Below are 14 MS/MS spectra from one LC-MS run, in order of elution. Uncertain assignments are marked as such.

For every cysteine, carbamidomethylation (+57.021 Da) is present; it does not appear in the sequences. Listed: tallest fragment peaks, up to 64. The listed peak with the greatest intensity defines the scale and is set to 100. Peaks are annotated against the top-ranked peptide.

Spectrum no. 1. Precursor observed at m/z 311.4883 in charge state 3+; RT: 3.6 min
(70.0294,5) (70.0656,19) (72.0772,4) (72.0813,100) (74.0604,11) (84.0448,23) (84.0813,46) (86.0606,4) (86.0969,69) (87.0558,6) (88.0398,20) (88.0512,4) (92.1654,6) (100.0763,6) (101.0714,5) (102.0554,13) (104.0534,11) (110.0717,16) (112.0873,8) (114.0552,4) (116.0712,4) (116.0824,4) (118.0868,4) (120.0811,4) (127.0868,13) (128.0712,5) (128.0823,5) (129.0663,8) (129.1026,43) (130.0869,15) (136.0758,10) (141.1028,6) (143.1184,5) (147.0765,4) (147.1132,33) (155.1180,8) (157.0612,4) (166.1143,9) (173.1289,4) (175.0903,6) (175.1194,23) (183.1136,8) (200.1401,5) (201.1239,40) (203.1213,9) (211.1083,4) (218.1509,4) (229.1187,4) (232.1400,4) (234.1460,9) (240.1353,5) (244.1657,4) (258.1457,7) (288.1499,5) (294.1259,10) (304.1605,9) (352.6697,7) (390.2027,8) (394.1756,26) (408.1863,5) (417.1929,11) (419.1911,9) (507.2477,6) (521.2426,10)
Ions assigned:
175.12	y1 +R
166.11	y2++ +R
288.15	y4++ +ED
352.67	y5++ +E
417.19	y6++ +E
229.12	b2 +VE
408.19	y6-H2O++
211.11	b2-H2O
201.12	a2
72.08	imm. V
84.04	imm. E-H2O
88.04	imm. D
102.06	imm. E
112.09	imm. R-NH3
Matches:
1. VEEEDRR (fair, 65%)
Observed mass: 931.443 Da

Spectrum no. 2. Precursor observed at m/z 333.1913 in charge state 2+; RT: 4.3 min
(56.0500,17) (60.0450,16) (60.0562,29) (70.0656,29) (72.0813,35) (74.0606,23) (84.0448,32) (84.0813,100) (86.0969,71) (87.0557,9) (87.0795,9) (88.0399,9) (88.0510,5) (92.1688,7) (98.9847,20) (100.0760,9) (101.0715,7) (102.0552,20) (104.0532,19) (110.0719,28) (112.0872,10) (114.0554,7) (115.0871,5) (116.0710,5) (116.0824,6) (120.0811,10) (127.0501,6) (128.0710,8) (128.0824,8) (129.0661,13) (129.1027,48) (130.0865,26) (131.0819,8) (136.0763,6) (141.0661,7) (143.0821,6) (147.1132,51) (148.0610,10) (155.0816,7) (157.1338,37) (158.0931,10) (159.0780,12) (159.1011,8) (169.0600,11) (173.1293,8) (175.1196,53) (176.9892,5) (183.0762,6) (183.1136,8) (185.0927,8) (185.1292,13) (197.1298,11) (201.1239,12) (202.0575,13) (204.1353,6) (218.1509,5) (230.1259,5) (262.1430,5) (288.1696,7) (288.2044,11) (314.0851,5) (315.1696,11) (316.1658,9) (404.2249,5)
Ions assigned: no assignments
Matches: no peptide assigned
Observed mass: 664.368 Da

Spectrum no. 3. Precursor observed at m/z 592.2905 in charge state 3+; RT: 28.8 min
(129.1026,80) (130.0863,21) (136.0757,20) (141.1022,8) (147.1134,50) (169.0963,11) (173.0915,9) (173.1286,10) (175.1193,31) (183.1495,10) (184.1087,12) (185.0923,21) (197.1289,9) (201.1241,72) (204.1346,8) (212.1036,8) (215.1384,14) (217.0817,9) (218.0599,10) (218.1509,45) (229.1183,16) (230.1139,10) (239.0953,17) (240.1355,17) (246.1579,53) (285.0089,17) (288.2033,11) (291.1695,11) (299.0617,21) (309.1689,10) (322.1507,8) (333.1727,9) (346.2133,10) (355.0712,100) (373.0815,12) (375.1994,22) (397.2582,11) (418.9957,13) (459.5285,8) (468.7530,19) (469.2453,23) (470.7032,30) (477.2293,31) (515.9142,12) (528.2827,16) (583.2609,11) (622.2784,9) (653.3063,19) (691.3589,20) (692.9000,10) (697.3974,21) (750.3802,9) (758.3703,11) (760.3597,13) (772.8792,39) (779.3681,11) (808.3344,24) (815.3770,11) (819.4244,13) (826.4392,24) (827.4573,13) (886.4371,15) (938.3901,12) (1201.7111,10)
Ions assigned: no assignments
Matches: unassigned
Observed mass: 1773.850 Da

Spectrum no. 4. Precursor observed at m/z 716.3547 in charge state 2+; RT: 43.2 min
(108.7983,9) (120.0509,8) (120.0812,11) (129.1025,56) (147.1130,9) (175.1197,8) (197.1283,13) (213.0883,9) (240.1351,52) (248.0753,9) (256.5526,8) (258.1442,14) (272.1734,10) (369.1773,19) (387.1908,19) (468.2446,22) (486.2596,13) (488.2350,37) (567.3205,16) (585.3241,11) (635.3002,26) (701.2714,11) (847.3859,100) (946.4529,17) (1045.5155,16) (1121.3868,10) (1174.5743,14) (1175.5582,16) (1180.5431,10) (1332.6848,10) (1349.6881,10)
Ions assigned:
147.11	y1 +K
488.24	y4 +PED
635.30	y5 +F
847.39	y7 +PD
946.45	y8 +V
1045.52	y9 +V
1174.57	y10 +E
258.14	b2 +EK
387.19	b3 +E
486.26	b4 +V
585.32	b5 +V
129.10	y1-H2O
240.14	b2-H2O
369.18	b3-H2O
468.24	b4-H2O
567.32	b5-H2O
197.13	int. VP
213.09	int. PD
120.08	imm. F
Matches:
1. EKEVVPDFPEDK (firm, 99%)
Error: +1.3 ppm | Explained intensity: 80% | Organism: Mus musculus | Observed mass: 1430.695 Da

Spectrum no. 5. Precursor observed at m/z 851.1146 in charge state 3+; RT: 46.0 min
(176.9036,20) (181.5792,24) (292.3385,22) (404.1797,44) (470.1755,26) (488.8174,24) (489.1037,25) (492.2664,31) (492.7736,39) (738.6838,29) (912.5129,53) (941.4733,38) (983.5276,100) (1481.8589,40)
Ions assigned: no assignments
Matches: not identified
Observed mass: 2550.322 Da

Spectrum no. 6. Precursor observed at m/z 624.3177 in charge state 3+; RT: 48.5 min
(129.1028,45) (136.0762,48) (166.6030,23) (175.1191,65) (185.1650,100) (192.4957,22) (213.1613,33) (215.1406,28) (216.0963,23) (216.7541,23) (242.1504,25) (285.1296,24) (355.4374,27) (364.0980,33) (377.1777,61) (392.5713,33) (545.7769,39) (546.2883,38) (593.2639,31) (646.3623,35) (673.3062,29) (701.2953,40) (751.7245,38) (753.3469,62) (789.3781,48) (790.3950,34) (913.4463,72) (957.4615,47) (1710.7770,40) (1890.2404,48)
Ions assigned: no assignments
Matches: unknown
Observed mass: 1869.931 Da

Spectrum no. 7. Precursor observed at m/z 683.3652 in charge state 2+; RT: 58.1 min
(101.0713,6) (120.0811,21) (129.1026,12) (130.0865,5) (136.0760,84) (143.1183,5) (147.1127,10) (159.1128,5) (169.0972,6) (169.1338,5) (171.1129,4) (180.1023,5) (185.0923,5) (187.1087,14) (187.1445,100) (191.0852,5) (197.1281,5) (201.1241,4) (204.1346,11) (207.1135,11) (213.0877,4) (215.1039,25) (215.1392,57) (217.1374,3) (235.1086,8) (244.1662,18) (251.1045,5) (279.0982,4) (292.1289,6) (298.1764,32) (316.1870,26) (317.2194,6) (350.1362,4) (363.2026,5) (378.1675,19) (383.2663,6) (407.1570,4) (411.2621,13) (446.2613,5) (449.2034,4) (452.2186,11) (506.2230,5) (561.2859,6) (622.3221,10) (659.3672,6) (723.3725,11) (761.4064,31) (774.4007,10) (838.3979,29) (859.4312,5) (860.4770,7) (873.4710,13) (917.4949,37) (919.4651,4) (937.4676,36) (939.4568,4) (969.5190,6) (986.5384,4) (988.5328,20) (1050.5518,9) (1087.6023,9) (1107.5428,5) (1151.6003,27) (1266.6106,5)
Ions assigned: no assignments
Matches: unidentified
Observed mass: 1364.716 Da
Part of the spectrum fits: TLTIVDTGIGM[+15.9949]TK/2 at m/z 683.36, with y1 147.11, b2 215.14, b3 316.19, y4 452.22, y6 622.32, y7 723.37, y8 838.40, y9 937.47, y10 1050.55, y11 1151.60

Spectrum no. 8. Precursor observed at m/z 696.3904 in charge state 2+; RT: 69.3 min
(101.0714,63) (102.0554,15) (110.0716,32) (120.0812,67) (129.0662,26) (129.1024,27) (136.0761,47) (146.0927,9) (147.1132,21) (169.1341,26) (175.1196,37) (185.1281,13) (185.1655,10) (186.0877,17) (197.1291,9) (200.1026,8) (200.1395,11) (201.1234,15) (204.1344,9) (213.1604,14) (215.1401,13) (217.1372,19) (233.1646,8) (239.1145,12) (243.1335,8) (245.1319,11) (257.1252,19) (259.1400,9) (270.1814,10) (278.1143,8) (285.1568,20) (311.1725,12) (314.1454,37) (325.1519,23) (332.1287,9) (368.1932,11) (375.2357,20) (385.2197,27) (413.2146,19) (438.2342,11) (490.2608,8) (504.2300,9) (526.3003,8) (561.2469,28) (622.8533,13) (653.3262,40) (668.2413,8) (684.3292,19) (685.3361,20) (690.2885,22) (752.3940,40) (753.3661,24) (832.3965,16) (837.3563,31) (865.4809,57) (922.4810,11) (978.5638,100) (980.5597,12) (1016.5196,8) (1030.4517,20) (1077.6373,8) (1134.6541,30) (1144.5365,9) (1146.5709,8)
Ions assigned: no assignments
Matches: unidentified
Observed mass: 1390.766 Da

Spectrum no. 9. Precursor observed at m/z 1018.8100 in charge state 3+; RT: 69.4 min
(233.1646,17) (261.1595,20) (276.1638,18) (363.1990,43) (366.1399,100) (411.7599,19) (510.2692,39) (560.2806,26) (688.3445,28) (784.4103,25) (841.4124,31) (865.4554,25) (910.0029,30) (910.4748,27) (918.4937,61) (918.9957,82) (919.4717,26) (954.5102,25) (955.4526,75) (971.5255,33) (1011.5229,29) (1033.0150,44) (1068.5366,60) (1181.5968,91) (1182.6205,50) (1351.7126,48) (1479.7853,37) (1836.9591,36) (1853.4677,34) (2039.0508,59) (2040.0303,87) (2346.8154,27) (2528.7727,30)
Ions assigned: no assignments
Matches: no reliable match
Observed mass: 3053.408 Da

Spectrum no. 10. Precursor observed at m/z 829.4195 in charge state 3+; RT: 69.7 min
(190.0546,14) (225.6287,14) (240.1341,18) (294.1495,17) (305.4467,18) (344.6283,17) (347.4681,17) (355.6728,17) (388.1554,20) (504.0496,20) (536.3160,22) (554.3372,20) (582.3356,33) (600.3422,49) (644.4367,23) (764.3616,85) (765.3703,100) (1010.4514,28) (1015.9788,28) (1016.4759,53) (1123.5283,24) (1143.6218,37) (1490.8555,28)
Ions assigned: no assignments
Matches: no reliable match
Observed mass: 2485.237 Da

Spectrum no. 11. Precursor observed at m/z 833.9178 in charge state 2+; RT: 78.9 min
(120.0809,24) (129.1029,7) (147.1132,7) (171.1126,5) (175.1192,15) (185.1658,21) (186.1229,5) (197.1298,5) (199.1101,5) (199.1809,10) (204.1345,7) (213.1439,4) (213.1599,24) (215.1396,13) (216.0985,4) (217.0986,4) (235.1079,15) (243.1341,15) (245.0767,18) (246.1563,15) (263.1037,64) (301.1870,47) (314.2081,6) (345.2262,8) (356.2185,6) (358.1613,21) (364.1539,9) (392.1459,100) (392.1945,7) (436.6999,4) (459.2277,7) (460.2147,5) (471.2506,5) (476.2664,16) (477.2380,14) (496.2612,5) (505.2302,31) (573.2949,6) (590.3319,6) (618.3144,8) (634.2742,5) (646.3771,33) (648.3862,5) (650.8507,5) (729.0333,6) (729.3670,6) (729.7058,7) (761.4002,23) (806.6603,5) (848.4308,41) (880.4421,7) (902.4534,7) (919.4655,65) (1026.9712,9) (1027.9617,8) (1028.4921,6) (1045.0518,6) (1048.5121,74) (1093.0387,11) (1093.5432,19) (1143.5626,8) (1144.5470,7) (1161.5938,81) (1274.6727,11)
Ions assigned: no assignments
Matches: unidentified
Observed mass: 1665.821 Da
Part of the spectrum fits: FDEILEASDGIMVAR/2 at m/z 833.41, with y1 175.12, y2 246.16, b2 263.10, y3 345.23, b3 392.15, y4 476.27, b4 505.23, b5 618.31, y7 761.40, y8 848.43, y9 919.47, y10 1048.51, y11 1161.59, y12 1274.67

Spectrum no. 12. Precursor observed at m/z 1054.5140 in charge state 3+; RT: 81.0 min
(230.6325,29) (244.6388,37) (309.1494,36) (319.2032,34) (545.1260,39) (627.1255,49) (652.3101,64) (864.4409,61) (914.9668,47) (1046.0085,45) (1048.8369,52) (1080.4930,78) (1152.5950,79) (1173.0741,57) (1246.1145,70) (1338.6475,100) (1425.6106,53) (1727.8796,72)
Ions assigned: no assignments
Matches: no reliable match
Observed mass: 3160.520 Da

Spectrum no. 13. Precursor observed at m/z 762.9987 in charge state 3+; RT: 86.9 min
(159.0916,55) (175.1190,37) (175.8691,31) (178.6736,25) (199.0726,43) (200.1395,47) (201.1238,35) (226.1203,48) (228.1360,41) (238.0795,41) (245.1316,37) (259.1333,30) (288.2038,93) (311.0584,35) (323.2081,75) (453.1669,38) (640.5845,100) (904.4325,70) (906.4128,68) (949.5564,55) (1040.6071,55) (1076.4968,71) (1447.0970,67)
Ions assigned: no assignments
Matches: no peptide assigned
Observed mass: 2285.974 Da

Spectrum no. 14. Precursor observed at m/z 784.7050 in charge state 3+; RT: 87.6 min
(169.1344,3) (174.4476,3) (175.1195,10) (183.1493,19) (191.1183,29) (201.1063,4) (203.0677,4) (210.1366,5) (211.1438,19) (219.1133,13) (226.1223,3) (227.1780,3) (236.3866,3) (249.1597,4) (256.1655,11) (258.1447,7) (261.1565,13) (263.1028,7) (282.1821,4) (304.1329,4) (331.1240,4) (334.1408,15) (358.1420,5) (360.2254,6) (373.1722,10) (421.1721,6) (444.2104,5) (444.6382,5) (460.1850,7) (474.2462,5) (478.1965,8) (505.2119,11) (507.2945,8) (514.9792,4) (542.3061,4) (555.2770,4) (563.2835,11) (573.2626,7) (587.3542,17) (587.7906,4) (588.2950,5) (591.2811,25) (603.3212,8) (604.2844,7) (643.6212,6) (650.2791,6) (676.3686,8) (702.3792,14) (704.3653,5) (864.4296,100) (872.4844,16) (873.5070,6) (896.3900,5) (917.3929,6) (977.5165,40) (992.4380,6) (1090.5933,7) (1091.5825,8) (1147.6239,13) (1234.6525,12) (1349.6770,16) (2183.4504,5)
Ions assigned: no assignments
Matches: no confident match
Observed mass: 2351.093 Da

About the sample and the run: Sample source (organism): Mus musculus. The study tests a simple gas-curtain device (NanoBlow) that keeps contaminant ions out of the mass spectrometer inlet during nanoLC-MS. A mouse brain tryptic digest was injected repeatedly at two peptide loads to follow contaminant build-up and peptide identifications over many injections. Sample conditions: material: brain tryptic digest; dose: 100 ng peptide injected. Enzyme used for proteolysis: trypsin. The measurements used Q Exactive as the mass spectrometer and HCD for fragmentation.